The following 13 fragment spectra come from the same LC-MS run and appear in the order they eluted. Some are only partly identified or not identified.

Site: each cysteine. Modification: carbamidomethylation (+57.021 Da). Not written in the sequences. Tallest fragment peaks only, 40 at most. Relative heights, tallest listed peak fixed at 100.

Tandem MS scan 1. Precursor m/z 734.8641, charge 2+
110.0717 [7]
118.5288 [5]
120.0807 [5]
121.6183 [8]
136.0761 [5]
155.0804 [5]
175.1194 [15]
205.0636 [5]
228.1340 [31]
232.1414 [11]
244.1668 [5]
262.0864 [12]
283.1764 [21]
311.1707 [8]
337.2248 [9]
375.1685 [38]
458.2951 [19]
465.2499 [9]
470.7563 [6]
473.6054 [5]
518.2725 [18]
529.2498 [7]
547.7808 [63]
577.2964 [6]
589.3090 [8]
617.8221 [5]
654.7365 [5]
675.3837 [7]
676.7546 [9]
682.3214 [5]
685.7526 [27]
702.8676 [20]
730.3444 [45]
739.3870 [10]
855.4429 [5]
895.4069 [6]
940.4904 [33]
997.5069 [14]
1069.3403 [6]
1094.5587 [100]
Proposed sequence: IGGM[Oxidation]PGPLPDSQQR
Match probability: 0.99
Fragment annotation:
ion	m/z
internal PG	155.0804
y1	175.1194
internal GM[Oxidation]	205.0636
b3	228.1340
internal GGM[Oxidation]	262.0864
b4-CH4SO	311.1707
b4	375.1685
y4	518.2725
b6	529.2498
y10^2	547.7808
internal PGPLPD	577.2964
b8-CH4SO	675.3837
parent-CH4SO^2	702.8676
y6	730.3444
b8	739.3870
y8	940.4904
y9	997.5069
y10	1094.5587

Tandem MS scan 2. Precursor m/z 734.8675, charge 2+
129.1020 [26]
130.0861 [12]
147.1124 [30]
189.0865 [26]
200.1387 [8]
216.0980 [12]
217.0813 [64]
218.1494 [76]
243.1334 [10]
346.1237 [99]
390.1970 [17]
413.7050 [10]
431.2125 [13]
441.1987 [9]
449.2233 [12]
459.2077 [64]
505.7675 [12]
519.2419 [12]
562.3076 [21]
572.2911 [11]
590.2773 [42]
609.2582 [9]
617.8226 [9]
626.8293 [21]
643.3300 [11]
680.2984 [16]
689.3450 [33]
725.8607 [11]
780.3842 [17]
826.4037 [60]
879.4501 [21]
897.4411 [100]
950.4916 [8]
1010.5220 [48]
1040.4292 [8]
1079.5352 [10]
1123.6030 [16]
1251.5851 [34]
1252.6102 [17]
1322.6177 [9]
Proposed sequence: SEELIAHVAEGDAK
Match probability: 0.99
From protein: Aldehyde dehydrogenase domain-containing protein (AXG93_3825s1230, A0A176W9A7)
Organism: Marchantia polymorpha
Fragment annotation:
ion	m/z
y1-H2O	129.1020
y1-NH3	130.0861
y1	147.1124
a2	189.0865
y2-H2O	200.1387
b2	217.0813
y2	218.1494
internal EL	243.1334
b3	346.1237
y4	390.1970
y8^2	413.7050
a4	431.2125
b4-H2O	441.1987
y9^2	449.2233
b4	459.2077
y10^2	505.7675
y5	519.2419
y11^2	562.3076
b5	572.2911
y6	590.2773
y12-H2O^2	617.8226
y12^2	626.8293
b6	643.3300
y7	689.3450
parent-H2O^2	725.8607
b7	780.3842
y8	826.4037
b8	879.4501
y9	897.4411
b9	950.4916
y10	1010.5220
b10	1079.5352
y11	1123.6030
b12	1251.5851
b13	1322.6177

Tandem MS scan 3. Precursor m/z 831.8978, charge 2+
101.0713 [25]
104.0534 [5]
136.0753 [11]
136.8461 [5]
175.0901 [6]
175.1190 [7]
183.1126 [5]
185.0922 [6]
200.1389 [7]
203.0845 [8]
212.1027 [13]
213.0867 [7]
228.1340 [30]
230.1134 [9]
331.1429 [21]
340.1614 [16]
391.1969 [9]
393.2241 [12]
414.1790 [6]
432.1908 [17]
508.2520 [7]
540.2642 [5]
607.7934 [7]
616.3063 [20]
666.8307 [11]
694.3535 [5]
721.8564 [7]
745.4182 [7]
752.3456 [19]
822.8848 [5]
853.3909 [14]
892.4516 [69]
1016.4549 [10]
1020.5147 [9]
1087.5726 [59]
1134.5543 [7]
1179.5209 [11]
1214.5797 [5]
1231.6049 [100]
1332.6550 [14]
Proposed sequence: MAQTPNQPTSVDAFR
Match probability: 0.99
Fragment annotation:
ion	m/z
Q immonium	101.0713
M immonium	104.0534
a2	175.0901
y1	175.1190
b2	203.0845
internal PN	212.1027
internal QT	230.1134
b3	331.1429
internal PNQ	340.1614
y3	393.2241
b4-H2O	414.1790
b4	432.1908
y4	508.2520
y11-NH3^2	607.7934
y11^2	616.3063
y12^2	666.8307
y6	694.3535
y13-H2O^2	721.8564
y8	892.4516
y9	1020.5147
y10	1134.5543
y11-NH3	1214.5797
y11	1231.6049
y12	1332.6550

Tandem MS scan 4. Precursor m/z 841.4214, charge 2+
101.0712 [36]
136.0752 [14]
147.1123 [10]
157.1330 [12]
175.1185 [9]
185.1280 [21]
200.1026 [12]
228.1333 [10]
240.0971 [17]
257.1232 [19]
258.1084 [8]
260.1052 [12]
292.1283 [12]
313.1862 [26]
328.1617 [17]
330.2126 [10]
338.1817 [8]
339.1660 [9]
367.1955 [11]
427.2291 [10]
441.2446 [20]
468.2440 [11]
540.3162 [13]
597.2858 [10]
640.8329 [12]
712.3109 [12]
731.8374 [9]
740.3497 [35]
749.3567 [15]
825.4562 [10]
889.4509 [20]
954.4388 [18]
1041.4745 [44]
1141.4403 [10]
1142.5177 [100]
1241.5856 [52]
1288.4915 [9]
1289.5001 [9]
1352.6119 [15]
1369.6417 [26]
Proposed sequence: IAQQVTSLEDETGYK
Match probability: 0.99
From protein: TPM domain-containing protein (AXG93_500s1020, A0A176WU07)
Organism: Marchantia polymorpha
Fragment annotation:
ion	m/z
Q immonium	101.0712
Y immonium	136.0752
y1	147.1123
a2	157.1330
b2	185.1280
internal AQ	200.1026
internal QV	228.1333
internal QQ	257.1232
b3	313.1862
internal AQQ	328.1617
y3	367.1955
internal AQQV	427.2291
b4	441.2446
y4	468.2440
b5	540.3162
y5	597.2858
y6	712.3109
y13-H2O^2	740.3497
y13^2	749.3567
y8	954.4388
y9	1041.4745
y10	1142.5177
y11	1241.5856
y12-NH3	1352.6119
y12	1369.6417

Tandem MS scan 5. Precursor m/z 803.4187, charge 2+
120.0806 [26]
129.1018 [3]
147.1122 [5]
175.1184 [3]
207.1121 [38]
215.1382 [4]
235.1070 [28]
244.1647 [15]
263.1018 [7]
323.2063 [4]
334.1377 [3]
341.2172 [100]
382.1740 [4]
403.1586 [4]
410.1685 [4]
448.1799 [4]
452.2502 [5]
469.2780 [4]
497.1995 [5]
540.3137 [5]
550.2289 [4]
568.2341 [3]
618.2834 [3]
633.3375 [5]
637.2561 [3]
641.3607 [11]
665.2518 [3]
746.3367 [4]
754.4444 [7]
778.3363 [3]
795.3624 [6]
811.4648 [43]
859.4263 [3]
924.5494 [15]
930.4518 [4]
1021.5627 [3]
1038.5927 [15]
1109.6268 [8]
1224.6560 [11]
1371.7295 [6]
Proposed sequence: SFFDANLGLTAQPPK
Match probability: 0.99
From protein: glucose-1-phosphate adenylyltransferase (AXG93_4080s1120, A0A176VWH1)
Organism: Marchantia polymorpha
Fragment annotation:
ion	m/z
F immonium	120.0806
y1-H2O	129.1018
y1	147.1122
a2	207.1121
internal LT	215.1382
b2	235.1070
y2	244.1647
internal FD	263.1018
y3-H2O	323.2063
internal FDA	334.1377
y3	341.2172
b3	382.1740
internal FFD	410.1685
internal FDAN	448.1799
y4-NH3	452.2502
y4	469.2780
b4	497.1995
y5	540.3137
b5-H2O	550.2289
b5	568.2341
y6	641.3607
b6-NH3	665.2518
y7	754.4444
b7-NH3	778.3363
b7	795.3624
y8	811.4648
y9	924.5494
y10-NH3	1021.5627
y10	1038.5927
y11	1109.6268
y12	1224.6560
y13	1371.7295

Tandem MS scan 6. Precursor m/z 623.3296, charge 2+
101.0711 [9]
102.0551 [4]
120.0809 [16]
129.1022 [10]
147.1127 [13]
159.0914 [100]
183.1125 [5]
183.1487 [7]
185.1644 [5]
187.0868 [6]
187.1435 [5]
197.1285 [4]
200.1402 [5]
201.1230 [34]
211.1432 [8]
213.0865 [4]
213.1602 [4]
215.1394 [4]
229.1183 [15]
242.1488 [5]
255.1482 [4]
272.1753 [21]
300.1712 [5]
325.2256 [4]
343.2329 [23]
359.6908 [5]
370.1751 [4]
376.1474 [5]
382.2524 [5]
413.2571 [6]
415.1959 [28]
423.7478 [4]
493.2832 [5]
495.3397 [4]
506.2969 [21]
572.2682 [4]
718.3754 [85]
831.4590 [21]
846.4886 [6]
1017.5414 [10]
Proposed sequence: DLWIPDYPVK
Match probability: 0.99
Fragment annotation:
ion	m/z
y1-H2O	129.1022
y1	147.1127
W immonium	159.0914
internal IP-CO	183.1487
internal PV	197.1285
a2	201.1230
internal IP	211.1432
internal PD	213.0865
b2	229.1183
internal LW-CO	272.1753
internal LW	300.1712
y3-H2O	325.2256
y3	343.2329
y6^2	359.6908
internal PDY	376.1474
internal LWI	413.2571
b3	415.1959
y4	506.2969
internal PDYPV	572.2682
y6	718.3754
y7	831.4590
y8	1017.5414

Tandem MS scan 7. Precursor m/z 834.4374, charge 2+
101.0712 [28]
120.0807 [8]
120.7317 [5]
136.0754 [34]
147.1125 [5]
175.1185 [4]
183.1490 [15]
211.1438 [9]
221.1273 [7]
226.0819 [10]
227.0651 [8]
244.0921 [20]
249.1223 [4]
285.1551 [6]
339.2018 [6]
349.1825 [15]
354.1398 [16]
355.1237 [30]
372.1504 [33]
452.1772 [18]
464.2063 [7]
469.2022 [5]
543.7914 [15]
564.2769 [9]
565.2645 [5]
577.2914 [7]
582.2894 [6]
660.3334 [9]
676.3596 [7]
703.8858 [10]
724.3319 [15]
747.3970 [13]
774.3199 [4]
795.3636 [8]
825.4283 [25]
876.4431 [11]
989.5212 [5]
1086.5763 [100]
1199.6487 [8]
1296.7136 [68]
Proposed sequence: QDQPLPLEAVIDSSR
Match probability: 0.99
Fragment annotation:
ion	m/z
a1	101.0712
y1	175.1185
internal PL-CO	183.1490
internal PL	211.1438
b2-H2O	226.0819
b2-NH3	227.0651
b2	244.0921
internal QPL	339.2018
y3	349.1825
b3-H2O	354.1398
b3-NH3	355.1237
b3	372.1504
b4-NH3	452.1772
y4	464.2063
b4	469.2022
y10^2	543.7914
b5-H2O	564.2769
b5-NH3	565.2645
y5	577.2914
b5	582.2894
y6	676.3596
y13-H2O^2	703.8858
y7	747.3970
parent-H2O^2	825.4283
y8	876.4431
y9	989.5212
y10	1086.5763
y11	1199.6487
y12	1296.7136

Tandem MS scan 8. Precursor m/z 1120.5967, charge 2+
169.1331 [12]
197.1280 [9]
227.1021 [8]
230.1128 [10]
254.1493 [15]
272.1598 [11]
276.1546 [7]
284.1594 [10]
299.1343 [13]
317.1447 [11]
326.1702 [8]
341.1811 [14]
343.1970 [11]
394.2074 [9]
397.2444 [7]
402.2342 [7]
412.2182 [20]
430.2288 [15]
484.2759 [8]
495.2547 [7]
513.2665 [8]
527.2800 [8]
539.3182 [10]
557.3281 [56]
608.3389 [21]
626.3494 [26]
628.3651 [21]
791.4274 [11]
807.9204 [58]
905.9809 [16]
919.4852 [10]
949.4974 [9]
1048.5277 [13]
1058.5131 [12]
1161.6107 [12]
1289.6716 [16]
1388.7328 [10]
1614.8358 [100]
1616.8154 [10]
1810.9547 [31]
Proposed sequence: LSAASPVPEVQLEQYAPALEK
Match probability: 0.99
Fragment annotation:
ion	m/z
internal PV-CO	169.1331
internal PV	197.1280
internal PE	227.1021
internal SAA	230.1128
b3-H2O	254.1493
b3	272.1598
y2	276.1546
internal SPV	284.1594
internal SAAS	317.1447
internal VPE	326.1702
b4	343.1970
a5	402.2342
b5-H2O	412.2182
b5	430.2288
b6	527.2800
y5-H2O	539.3182
y5	557.3281
b7-H2O	608.3389
b7	626.3494
y6	628.3651
y7	791.4274
y14^2	807.9204
y16^2	905.9809
y8	919.4852
y17^2	949.4974
y9	1048.5277
y10	1161.6107
y11	1289.6716
y12	1388.7328
y14	1614.8358
y16	1810.9547

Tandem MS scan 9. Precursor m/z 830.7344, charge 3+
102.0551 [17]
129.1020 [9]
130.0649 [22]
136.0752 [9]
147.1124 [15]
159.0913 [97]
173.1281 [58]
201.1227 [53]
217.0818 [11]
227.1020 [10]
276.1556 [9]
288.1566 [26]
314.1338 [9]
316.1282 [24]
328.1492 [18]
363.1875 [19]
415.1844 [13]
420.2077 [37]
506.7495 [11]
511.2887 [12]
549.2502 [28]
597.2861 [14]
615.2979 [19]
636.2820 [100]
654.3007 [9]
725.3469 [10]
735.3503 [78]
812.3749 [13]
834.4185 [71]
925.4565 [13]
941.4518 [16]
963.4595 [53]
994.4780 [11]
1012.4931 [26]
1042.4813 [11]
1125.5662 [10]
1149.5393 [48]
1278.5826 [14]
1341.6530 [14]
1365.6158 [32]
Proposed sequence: TVSPETPTGAALSEWEVVSEGSEK
Match probability: 0.99
From protein: Uncharacterized protein (AXG93_4888s1070, A0A176VH96)
Organism: Marchantia polymorpha
Fragment annotation:
ion	m/z
E immonium	102.0551
y1-H2O	129.1020
y1	147.1124
W immonium	159.0913
a2	173.1281
b2	201.1227
internal SE	217.0818
internal PE	227.1020
y2	276.1556
b3	288.1566
internal SPE	314.1338
internal EW	316.1282
internal PET	328.1492
y3	363.1875
internal SPET	415.1844
y4	420.2077
internal PTGAAL	511.2887
y5	549.2502
b6-H2O	597.2861
b6	615.2979
y6	636.2820
y7	735.3503
y8	834.4185
b10	941.4518
y9	963.4595
b11-H2O	994.4780
b11	1012.4931
b12	1125.5662
y10	1149.5393
y11	1278.5826
b14	1341.6530
y12	1365.6158

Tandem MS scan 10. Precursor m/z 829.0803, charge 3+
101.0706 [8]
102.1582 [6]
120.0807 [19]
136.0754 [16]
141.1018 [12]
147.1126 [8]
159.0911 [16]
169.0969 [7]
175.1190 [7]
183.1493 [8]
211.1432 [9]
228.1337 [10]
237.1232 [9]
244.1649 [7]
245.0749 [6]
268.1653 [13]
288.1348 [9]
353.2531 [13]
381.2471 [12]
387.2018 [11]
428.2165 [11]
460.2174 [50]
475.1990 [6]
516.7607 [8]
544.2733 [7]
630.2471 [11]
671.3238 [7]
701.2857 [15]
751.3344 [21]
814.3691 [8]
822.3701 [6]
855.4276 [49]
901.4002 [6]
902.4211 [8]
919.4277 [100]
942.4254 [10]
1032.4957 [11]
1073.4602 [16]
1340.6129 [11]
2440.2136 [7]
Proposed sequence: ADWEQAIQMPLGIIPAGTGNGM[Oxidation]AK
Match probability: 0.90
Fragment annotation:
ion	m/z
Q immonium	101.0706
internal PA-CO	141.1018
y1	147.1126
W immonium	159.0911
internal PA	169.0969
internal PL-CO	183.1493
internal PL	211.1432
internal PLG	268.1653
internal PLGI	381.2471
y10-CH4SO^2	428.2165
y10^2	460.2174
y11^2	516.7607
b5	630.2471
b6	701.2857
y8	751.3344
b7	814.3691
y9	822.3701
y10-CH4SO	855.4276
y10-H2O	901.4002
y10	919.4277
b8	942.4254
y11	1032.4957
b9	1073.4602
b12	1340.6129

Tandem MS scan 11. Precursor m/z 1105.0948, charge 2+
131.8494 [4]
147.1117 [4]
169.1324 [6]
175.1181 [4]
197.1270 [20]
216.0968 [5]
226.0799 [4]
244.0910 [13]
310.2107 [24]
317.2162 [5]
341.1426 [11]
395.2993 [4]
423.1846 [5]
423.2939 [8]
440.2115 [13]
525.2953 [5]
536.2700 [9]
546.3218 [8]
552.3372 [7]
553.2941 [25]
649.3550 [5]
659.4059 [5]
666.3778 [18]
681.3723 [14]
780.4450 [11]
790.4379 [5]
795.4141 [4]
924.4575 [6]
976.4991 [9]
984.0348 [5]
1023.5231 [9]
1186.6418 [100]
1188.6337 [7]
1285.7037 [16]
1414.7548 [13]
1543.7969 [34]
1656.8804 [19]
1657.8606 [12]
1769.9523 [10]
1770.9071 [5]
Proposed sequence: NEPVLIEEVPLGEMIGTAGIK
Match probability: 0.99
Fragment annotation:
ion	m/z
y1	147.1117
internal PV-CO	169.1324
internal PV	197.1270
a2	216.0968
b2-H2O	226.0799
b2	244.0910
internal PVL	310.2107
y3	317.2162
b3	341.1426
b4-NH3	423.1846
internal PVLI	423.2939
b4	440.2115
a5	525.2953
b5-NH3	536.2700
y6	546.3218
internal PVLIE	552.3372
b5	553.2941
b6-NH3	649.3550
y7	659.4059
b6	666.3778
internal PVLIEE	681.3723
y8	790.4379
b7	795.4141
b8	924.4575
y10	976.4991
b9	1023.5231
y12	1186.6418
y13	1285.7037
y14	1414.7548
y15	1543.7969
y16	1656.8804
y17	1769.9523

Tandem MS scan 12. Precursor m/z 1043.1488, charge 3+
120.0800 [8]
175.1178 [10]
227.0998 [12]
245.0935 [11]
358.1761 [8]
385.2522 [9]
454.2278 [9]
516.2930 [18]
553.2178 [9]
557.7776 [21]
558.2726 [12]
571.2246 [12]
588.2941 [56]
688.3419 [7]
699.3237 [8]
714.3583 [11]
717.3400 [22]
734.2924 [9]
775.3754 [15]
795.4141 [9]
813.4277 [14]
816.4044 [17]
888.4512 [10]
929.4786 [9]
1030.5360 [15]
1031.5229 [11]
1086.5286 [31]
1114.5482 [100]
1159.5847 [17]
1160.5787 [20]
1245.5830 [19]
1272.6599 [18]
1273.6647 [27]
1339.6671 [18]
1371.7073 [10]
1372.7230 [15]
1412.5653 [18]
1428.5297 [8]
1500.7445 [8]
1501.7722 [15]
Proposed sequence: [Acetyl]-ATDGTTYFMSHASPM[Oxidation]LLMPEISGDMPLR
Match probability: 0.80
Alternative assignments: [Acetyl]-ATDGTTYFM[Oxidation]SHASPMLLMPEISGDMPLR 0.05
From protein: Extradiol ring-cleavage dioxygenase class III enzyme subunit B domain-containing protein (AXG93_4273s1240, A0A176VEQ1)
Organism: Marchantia polymorpha
Fragment annotation (top candidate):
ion	m/z
F immonium	120.0800
y1	175.1178
internal PM[Oxidation]L	358.1761
y3	385.2522
y4	516.2930
y10^2	557.7776
b6-H2O	571.2246
y6	688.3419
b7-H2O	734.2924
y7	775.3754
y8	888.4512
y10	1114.5482
y11	1245.5830
b13	1412.5653
Likely co-fragmented peptide: ALTEGLEVLETLVEPNTEK, 2+, precursor 1043.05. Ions: y5 588.2941, b7 714.3583, y6 717.3400, b8 813.4277, y7 816.4044, y9 1030.5360, y11 1272.6599

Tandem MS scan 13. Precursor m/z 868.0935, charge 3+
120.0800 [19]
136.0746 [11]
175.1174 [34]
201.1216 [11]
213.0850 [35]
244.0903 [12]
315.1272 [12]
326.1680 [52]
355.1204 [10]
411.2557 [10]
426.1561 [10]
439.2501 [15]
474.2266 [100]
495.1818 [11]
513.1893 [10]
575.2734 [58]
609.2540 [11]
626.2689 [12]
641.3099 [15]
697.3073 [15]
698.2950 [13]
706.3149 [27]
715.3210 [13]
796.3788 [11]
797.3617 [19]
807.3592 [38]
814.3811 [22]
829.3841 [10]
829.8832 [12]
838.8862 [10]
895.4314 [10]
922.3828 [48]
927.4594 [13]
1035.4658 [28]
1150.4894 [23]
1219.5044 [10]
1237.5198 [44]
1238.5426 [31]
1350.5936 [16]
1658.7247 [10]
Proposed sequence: ENEASLAVLPDLLSDLDTMTPSDR
Match probability: 0.99
From protein: Pantothenate kinase 2 (Mp_3g24740, A0AAF6B4G1)
Organism: Marchantia polymorpha
Fragment annotation:
ion	m/z
y1	175.1174
internal SL	201.1216
internal PD	213.0850
b2	244.0903
internal NEA	315.1272
internal LPD	326.1680
b3-H2O	355.1204
b4-H2O	426.1561
internal LPDL	439.2501
y4	474.2266
b5-H2O	513.1893
y5	575.2734
b6-H2O	626.2689
internal PDLLSD	641.3099
b7-H2O	697.3073
b7-NH3	698.2950
y6	706.3149
b7	715.3210
b8-H2O	796.3788
b8-NH3	797.3617
y7	807.3592
b8	814.3811
y15-H2O^2	829.3841
y15-NH3^2	829.8832
y8	922.3828
b9	927.4594
y9	1035.4658
y10	1150.4894
y11-H2O	1219.5044
y11	1237.5198
y12	1350.5936
y15-NH3	1658.7247

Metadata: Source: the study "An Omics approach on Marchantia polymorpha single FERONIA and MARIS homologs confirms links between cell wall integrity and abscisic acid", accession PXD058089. The sample derives from Marchantia polymorpha. Sample conditions: run type: fraction series; material: thallus with rhizoids; pooled conditions: Tak-1, Tak-2, Mpfer-1, Mpmri-1; extract: strong cation exchange fractionation; fraction: SCX fraction 5. The protease here was trypsin. MS2 spectra: HCD, acquired on Q Exactive Plus.